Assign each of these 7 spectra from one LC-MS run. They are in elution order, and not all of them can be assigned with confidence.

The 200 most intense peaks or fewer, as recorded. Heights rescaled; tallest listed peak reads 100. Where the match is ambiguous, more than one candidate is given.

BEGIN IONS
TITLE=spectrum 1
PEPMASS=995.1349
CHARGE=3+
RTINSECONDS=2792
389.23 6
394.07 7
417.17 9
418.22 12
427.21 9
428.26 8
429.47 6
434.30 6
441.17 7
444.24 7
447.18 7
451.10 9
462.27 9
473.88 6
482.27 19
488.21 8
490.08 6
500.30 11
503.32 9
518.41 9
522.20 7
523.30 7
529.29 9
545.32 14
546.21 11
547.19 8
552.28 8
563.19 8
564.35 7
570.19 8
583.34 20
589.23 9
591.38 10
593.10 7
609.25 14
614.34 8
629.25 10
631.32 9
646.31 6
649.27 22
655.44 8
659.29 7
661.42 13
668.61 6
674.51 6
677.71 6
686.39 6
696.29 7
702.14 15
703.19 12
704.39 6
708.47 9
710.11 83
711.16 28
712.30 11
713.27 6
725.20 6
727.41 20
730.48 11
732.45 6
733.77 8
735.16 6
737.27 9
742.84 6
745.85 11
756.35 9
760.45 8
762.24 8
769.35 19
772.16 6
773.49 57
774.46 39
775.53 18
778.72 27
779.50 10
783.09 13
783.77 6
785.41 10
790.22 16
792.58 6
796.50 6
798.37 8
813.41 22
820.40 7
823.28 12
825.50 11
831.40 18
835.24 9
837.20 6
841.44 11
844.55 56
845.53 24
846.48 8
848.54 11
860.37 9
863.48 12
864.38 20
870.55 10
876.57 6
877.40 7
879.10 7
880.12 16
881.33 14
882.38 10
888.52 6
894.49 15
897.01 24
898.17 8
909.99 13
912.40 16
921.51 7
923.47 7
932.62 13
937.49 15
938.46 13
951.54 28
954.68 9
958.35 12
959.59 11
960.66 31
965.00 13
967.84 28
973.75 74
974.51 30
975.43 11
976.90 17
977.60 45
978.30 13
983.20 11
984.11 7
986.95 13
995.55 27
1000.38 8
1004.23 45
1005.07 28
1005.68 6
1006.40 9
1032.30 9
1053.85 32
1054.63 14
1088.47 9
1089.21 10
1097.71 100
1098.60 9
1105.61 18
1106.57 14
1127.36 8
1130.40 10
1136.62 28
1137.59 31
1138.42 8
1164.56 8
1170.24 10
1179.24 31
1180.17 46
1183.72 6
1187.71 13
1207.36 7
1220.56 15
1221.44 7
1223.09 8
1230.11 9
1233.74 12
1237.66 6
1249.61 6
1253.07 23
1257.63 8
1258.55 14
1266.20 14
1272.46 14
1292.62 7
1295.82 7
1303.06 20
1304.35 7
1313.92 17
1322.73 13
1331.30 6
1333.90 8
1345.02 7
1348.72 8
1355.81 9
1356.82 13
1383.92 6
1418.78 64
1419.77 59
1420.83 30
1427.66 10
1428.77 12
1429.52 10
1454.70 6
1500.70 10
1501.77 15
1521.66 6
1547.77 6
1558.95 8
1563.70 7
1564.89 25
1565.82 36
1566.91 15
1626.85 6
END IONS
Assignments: 389.23 = y3; 545.32 = y5; 773.49 = y7; 844.55 = y8; 973.75 = y9; 1136.62 = y10; 1322.73 = y12; 1419.77 = y13; 932.62 = y17²⁺; 1053.85 = y20²⁺; 1097.71 = y21²⁺; 1179.24 = y22²⁺; 877.40 = b8; 1257.63 = b12; 1427.66 = b14; 783.09 = b15²⁺; 831.40 = b16²⁺; 1348.72 = b26²⁺; 462.27 = b5-H2O; 609.25 = b6-H2O; 845.53 = y8+i; 1420.83 = y13+i
Candidate: SSGFTM(ox)YSVSGHVAHPGQ(deam)YEAPMGVTLR, likely

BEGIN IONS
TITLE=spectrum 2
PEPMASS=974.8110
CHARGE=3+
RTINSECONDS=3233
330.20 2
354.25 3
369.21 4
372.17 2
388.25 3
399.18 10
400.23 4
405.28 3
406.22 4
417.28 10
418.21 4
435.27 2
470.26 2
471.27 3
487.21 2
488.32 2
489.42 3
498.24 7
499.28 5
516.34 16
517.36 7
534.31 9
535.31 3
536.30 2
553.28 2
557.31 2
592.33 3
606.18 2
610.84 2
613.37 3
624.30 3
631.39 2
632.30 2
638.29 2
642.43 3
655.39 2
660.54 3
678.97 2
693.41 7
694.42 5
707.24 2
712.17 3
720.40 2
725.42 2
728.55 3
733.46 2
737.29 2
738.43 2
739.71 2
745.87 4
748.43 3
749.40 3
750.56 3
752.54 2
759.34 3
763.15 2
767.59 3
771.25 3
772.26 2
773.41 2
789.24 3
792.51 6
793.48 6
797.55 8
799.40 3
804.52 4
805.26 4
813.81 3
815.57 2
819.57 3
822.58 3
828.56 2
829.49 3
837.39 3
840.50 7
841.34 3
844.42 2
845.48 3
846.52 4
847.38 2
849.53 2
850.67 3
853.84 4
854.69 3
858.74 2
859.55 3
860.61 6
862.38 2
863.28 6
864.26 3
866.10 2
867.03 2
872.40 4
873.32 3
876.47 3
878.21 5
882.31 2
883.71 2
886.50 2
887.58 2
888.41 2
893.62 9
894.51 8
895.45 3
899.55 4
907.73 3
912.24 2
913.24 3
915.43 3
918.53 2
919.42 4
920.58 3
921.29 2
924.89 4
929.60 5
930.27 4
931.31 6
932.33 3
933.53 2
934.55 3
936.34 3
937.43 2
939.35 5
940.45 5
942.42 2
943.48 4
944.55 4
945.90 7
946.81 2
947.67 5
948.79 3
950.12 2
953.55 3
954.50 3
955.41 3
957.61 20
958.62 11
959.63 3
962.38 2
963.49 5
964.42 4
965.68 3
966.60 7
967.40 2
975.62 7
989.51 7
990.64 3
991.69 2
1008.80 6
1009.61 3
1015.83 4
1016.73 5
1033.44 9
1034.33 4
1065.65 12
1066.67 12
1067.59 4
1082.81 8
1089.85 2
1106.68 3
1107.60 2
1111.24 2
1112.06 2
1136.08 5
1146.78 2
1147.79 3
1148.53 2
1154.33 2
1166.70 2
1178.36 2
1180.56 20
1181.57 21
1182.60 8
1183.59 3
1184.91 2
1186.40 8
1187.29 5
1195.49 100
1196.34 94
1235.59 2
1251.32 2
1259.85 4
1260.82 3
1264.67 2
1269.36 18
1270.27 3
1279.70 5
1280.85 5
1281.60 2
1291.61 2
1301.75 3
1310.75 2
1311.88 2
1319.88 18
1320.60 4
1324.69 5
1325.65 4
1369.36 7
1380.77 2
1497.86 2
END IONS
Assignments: 406.22 = y4; 592.33 = y5; 693.41 = y6; 792.51 = y7; 893.62 = y8; 1065.65 = y10; 1180.56 = y11; 1279.70 = y12; 1380.77 = y13; 1033.44 = y20²⁺; 1082.81 = y21²⁺; 1195.49 = y24²⁺; 534.31 = b5; 631.39 = b6; 1186.40 = y24-H2O²⁺; 516.34 = b5-H2O; 517.36 = b5-H2O+i; 535.31 = b5+i; 1280.85 = y12+i
Candidate: VSVTFPGAVTQHSGSSTVDGN(deam)TVTWTSAK, likely

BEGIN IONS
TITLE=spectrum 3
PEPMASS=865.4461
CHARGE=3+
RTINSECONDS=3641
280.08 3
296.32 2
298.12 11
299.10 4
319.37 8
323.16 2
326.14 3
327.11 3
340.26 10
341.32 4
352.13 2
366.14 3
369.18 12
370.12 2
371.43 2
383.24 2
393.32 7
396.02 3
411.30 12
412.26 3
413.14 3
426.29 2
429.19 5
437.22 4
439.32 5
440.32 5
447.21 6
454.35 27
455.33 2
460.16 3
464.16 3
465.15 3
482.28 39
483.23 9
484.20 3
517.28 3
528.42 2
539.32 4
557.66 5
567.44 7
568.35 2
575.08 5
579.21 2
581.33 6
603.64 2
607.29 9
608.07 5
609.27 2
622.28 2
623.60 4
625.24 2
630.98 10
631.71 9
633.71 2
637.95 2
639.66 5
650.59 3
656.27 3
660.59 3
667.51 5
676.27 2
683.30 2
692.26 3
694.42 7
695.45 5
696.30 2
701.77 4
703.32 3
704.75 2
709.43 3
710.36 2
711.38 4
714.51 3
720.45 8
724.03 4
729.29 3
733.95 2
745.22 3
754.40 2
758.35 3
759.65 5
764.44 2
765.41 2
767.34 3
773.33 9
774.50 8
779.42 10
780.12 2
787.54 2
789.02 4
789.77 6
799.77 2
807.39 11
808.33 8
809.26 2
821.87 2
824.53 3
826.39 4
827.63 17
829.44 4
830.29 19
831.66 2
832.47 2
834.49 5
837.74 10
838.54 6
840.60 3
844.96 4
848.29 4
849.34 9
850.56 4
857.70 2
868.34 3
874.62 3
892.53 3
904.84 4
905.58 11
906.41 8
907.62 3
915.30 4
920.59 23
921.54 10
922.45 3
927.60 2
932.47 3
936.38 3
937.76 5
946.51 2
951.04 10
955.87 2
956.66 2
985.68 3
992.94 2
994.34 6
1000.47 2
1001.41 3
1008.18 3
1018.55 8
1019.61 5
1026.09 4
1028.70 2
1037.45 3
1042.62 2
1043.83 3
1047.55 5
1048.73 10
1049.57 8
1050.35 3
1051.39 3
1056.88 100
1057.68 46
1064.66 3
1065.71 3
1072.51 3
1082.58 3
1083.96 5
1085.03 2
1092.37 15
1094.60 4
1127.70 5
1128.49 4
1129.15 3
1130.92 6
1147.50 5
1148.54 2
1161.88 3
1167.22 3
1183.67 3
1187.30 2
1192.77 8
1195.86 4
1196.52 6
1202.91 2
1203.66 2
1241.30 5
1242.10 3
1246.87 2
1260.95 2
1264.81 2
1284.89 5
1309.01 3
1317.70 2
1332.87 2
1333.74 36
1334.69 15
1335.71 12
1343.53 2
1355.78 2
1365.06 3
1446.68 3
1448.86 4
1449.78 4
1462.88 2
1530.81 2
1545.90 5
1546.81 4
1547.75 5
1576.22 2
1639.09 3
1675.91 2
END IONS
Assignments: 319.37 = y3; 447.21 = y5; 607.29 = y6; 720.45 = y7; 905.58 = y9; 1018.55 = y10; 1333.74 = y13; 773.33 = y15²⁺; 837.74 = y16²⁺; 1056.88 = y20²⁺; 1092.37 = y21²⁺; 827.63 = y24³⁺; 340.26 = b3; 411.30 = b4; 482.28 = b5; 694.42 = b7; 807.39 = b8; 920.59 = b9; 1048.73 = b10; 630.98 = b12²⁺; 393.32 = b4-H2O; 454.35 = a5; 779.42 = b15-H2O²⁺ or a8; 412.26 = b4+i; 483.23 = b5+i; 906.41 = y9+i; 921.54 = b9+i; 1019.61 = y10+i; 1049.57 = b10+i; 1334.69 = y13+i
Candidate: LPEAAPDLIKPN(deam)SVELGQLC(cam)GADGK via the M+1 peak, probable or LPEAAPDLIKPN(deam)SVELGQ(deam)LC(cam)GADGK, unlikely
The 1 Da shift has two readings: isotope or deamidation.
Formula: C112H185N29O39S

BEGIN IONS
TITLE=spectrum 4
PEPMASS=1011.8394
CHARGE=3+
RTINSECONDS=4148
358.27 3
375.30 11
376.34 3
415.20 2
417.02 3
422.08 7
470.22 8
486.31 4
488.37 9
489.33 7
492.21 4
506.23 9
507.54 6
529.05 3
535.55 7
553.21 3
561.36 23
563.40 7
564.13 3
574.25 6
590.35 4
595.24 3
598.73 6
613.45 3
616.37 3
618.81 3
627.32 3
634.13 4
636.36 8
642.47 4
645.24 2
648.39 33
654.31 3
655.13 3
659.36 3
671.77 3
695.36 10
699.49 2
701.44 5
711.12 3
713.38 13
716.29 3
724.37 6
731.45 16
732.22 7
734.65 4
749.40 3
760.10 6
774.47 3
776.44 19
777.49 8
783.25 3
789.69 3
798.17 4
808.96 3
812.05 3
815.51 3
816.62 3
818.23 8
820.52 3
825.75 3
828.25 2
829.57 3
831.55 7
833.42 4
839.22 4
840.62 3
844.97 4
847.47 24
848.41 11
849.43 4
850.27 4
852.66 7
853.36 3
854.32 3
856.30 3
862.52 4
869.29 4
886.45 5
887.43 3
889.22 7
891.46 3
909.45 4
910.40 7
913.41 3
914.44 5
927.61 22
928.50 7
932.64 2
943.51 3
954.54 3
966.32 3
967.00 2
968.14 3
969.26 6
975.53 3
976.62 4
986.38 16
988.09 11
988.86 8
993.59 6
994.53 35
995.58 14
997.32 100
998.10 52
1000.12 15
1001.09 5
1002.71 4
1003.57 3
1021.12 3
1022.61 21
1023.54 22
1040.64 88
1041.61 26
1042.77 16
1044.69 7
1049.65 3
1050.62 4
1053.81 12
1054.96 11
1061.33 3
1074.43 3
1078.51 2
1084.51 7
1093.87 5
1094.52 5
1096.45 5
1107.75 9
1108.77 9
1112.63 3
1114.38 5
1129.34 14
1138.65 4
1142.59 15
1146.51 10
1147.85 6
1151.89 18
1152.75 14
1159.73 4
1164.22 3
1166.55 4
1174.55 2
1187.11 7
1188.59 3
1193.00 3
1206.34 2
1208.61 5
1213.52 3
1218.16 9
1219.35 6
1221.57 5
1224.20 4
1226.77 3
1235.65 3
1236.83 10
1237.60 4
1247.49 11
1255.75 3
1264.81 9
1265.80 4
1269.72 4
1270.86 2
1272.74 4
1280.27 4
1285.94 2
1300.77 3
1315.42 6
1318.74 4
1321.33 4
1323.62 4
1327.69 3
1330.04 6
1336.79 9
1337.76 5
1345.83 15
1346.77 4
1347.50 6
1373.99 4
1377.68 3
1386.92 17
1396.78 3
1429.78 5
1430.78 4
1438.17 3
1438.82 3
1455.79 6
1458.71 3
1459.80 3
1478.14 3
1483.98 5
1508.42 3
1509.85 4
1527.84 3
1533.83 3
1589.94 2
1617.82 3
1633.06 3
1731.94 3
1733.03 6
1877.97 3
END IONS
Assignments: 375.30 = y3; 561.36 = y4; 648.39 = y5; 776.44 = y6; 847.47 = y7; 994.53 = y8; 1107.75 = y9; 1509.85 = y13; 997.32 = y18²⁺; 1264.81 = y23²⁺; 506.23 = b5; 731.45 = b7; 927.61 = b9; 1040.64 = b10; 1208.61 = b12; 1336.79 = b13; 1386.92 = b26²⁺; 713.38 = b7-H2O; 1022.61 = b10-H2O; 1023.54 = b10-NH3; 1318.74 = b13-H2O; 1236.83 = y10 or b24²⁺; 376.34 = y3+i; 777.49 = y6+i; 848.41 = y7+i; 928.50 = b9+i; 995.58 = y8+i; 1041.61 = b10+i
Candidate: TTDSTPQPVIPAQTSGDTQ(deam)LFAQSWISR, likely or TTDSTPQPVIPAQ(deam)TSGDTQLFAQSWISR, unlikely or TTDSTPQPVIPAQTSGDTQLFAQSWISR via the M+1 peak, unlikely

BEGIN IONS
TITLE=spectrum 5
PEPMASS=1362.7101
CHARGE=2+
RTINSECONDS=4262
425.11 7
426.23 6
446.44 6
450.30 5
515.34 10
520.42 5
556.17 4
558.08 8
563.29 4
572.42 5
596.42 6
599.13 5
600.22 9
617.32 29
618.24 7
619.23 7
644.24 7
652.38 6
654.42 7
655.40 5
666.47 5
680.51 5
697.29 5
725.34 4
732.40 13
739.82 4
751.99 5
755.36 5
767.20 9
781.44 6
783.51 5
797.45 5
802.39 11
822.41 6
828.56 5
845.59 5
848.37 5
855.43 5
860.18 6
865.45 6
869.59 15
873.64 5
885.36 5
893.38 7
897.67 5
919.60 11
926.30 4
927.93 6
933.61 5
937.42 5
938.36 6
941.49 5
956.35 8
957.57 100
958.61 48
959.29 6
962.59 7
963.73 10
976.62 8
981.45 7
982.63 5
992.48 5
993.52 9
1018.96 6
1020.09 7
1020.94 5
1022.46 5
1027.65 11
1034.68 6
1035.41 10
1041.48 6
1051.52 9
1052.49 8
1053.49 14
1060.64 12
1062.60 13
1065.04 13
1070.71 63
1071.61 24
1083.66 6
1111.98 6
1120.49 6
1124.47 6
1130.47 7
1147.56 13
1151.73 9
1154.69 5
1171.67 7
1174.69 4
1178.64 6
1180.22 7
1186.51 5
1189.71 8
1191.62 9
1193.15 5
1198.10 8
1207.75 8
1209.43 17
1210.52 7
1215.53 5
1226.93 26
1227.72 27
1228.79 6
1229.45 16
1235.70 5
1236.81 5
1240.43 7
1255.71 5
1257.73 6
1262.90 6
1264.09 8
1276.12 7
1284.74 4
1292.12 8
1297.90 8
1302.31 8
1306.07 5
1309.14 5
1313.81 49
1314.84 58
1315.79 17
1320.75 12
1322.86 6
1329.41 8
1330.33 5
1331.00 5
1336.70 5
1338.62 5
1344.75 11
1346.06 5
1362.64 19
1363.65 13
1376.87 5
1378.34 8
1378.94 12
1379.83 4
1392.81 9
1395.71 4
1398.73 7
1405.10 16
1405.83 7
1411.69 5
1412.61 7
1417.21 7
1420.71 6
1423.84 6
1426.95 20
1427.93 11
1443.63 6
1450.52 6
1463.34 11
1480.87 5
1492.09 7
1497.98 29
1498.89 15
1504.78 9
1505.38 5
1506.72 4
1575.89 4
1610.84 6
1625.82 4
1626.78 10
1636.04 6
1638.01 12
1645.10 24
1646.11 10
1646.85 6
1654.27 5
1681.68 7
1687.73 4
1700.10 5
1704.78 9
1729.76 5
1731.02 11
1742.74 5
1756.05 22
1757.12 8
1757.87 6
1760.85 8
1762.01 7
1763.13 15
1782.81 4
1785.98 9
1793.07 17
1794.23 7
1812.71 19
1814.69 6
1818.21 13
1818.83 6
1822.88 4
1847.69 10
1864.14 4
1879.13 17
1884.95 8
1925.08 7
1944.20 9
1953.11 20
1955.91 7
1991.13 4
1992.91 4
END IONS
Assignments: 617.32 = y5; 732.40 = y6; 957.57 = y8; 1070.71 = y9; 1226.93 = y11; 1313.81 = y12; 1426.95 = y13; 1497.98 = y14; 1645.10 = y15; 933.61 = b8; 1227.72 = b10; 1151.73 = y10-H2O; 654.42 = b6-H2O; 1062.60 = b9-H2O; 1638.01 = b15-NH3; 618.24 = y5+i; 958.61 = y8+i; 1071.61 = y9+i; 1228.79 = b10+i; 1427.93 = y13+i; 1646.11 = y15+i
Candidate: TN(deam)TILQTC(cam)FFAISGVLPKDEAIER, possible or TNTILQTC(cam)FFAISGVLPKDEAIER via the M+1 peak, unlikely
The 1 Da shift has two readings: isotope or deamidation.

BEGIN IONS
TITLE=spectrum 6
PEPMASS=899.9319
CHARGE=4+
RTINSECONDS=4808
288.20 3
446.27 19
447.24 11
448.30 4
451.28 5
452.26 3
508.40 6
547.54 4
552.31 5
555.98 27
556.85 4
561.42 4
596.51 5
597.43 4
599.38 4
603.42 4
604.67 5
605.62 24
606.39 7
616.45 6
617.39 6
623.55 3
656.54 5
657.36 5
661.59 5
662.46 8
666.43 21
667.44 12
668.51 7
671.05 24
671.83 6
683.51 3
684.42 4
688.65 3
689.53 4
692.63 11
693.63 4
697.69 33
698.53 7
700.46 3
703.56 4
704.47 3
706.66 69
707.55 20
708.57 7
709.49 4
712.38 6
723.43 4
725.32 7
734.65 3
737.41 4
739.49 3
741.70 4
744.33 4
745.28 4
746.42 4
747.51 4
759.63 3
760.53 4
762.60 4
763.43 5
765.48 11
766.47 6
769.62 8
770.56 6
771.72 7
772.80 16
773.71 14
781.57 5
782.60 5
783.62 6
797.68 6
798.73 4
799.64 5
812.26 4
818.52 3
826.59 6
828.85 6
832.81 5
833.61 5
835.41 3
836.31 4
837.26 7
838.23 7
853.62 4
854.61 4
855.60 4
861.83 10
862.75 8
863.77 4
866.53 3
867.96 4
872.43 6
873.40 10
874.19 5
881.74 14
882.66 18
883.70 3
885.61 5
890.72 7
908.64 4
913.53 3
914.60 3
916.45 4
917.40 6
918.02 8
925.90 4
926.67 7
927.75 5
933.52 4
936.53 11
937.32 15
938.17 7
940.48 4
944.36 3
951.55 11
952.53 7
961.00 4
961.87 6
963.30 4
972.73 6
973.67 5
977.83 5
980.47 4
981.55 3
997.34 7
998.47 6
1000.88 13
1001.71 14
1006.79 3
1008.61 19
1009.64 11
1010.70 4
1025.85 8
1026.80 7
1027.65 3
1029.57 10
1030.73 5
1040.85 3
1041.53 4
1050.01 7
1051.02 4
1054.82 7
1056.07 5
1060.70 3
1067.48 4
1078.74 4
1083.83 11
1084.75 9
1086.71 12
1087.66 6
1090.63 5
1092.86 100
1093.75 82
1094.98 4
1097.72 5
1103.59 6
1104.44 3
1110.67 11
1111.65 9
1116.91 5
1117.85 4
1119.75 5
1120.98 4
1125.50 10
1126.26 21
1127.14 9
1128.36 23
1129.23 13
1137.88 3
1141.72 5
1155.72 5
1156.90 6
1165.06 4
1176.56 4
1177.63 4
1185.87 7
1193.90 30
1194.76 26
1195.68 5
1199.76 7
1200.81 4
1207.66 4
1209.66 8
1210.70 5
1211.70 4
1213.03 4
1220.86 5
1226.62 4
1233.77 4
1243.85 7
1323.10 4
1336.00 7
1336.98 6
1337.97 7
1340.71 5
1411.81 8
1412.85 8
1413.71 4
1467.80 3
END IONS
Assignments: 288.20 = y2; 451.28 = y3; 552.31 = y4; 666.43 = y5; 765.48 = y6; 951.55 = y7; 1008.61 = y8; 1000.88 = y16²⁺; 1092.86 = y18²⁺; 1128.36 = y19²⁺; 1193.90 = y20²⁺; 1110.67 = b10; 555.98 = b10²⁺; 1209.66 = b11; 605.62 = b11²⁺; 1340.71 = b12; 671.05 = b12²⁺; 1411.81 = b13; 706.66 = b13²⁺; 766.47 = y6+i; 952.53 = y7+i; 1009.64 = y8+i; 1111.65 = b10+i; 1210.70 = b11+i; 1412.85 = b13+i
Candidate: HLAWSWGSNAVMAPSFDNPEELFGWVNTYLR via the M+2 peak, likely or HLAWSWGSNAVMAPSFDN(deam)PEELFGWVNTYLR via the M+1 peak, unlikely or HLAWSWGSN(deam)AVMAPSFDNPEELFGWVNTYLR via the M+1 peak, unlikely
The 1 Da shift has two readings: isotope or deamidation.

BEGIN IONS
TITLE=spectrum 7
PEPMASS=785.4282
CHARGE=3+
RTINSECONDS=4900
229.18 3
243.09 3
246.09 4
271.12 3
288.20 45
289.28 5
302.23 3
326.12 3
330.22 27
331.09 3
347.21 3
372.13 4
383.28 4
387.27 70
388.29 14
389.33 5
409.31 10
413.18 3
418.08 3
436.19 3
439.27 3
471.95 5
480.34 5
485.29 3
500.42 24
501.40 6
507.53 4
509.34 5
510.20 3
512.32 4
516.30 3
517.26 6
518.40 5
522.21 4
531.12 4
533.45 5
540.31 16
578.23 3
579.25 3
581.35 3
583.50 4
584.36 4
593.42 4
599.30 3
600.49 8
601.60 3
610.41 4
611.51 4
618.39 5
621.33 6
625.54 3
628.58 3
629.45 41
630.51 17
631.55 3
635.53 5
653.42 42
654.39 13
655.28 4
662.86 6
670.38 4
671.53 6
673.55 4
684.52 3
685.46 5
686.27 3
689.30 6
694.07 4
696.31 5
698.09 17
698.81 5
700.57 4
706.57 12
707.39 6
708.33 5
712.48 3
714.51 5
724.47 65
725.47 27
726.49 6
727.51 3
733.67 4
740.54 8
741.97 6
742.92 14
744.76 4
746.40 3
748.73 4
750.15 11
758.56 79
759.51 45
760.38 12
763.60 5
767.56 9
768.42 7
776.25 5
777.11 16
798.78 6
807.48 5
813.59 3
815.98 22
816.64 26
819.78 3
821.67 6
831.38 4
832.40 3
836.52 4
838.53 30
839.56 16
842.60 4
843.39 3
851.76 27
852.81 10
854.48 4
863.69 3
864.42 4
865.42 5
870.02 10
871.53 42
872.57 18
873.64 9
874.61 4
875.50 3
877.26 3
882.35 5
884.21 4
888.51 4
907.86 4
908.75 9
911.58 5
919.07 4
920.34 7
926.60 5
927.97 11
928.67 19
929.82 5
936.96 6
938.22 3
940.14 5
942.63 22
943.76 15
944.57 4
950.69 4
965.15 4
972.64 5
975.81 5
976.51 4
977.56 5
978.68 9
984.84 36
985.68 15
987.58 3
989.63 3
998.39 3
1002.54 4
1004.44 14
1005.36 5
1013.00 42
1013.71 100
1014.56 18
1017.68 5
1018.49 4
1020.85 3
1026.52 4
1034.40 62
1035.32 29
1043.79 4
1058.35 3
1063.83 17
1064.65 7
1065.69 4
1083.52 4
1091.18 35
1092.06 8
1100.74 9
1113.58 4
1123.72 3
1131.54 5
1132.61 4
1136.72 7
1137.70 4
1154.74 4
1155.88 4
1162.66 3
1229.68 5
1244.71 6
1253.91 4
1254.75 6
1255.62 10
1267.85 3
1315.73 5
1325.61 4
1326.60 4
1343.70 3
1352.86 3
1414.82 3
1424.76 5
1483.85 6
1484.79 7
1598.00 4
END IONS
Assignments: 288.20 = y2; 387.27 = y3; 500.42 = y4; 629.45 = y5; 758.56 = y6; 871.53 = y7; 942.63 = y8; 1013.71 = y9; 1100.74 = y10; 815.98 = y15²⁺; 851.76 = y16²⁺; 1013.00 = y19²⁺; 1063.83 = y20²⁺; 229.18 = b2; 330.22 = b3; 540.31 = b5; 653.42 = b6; 724.47 = b7; 838.53 = b8; 1254.75 = b12; 1483.85 = b15; 927.97 = b18²⁺; 984.84 = b19²⁺; 1034.40 = b20²⁺; 740.54 = y6-H2O; 750.15 = y14-H2O²⁺; 409.31 = b4-H2O; 698.09 = b14-H2O²⁺; 302.23 = a3; 388.29 = y3+i; 501.40 = y4+i; 630.51 = y5+i; 654.39 = b6+i; 725.47 = b7+i; 759.51 = y6+i; 839.56 = b8+i; 872.57 = y7+i; 943.76 = y8+i; 1014.56 = y9+i; 1484.79 = b15+i
Candidate: DITPLLANPN(deam)GFSAAIEELVLR, likely or DITPLLAN(deam)PNGFSAAIEELVLR, unlikely
The peaks do not settle the modification site.
Species: Cutibacterium granulosum

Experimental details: Source species: Cutibacterium granulosum DSM 20700. Proteolytic enzyme: trypsin. Spectra were recorded on Orbitrap Fusion Lumos using CID fragmentation. Fragments were measured at unit resolution, so match them within 0.5 m/z.